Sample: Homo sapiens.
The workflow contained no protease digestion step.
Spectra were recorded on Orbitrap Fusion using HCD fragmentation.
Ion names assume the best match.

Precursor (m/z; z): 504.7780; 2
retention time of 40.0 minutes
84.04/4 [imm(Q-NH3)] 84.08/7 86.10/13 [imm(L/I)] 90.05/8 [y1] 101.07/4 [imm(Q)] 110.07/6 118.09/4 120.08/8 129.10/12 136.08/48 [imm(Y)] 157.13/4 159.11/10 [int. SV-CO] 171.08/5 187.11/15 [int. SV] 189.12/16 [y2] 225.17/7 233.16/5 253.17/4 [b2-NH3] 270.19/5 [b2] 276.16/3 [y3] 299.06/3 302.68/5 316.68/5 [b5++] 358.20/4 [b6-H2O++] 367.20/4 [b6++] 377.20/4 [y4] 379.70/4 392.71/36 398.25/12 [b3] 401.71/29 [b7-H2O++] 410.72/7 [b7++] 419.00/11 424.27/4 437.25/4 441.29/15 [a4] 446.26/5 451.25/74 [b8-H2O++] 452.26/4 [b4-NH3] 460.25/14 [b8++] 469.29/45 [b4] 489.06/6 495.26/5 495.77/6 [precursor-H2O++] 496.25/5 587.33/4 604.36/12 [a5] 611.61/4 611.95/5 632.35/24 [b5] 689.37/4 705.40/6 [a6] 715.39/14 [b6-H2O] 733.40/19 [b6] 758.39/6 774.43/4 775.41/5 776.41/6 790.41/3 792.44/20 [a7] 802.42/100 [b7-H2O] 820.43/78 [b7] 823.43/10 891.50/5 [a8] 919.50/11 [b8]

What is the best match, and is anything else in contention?
RLQAYTSVA
Probability correct: 99%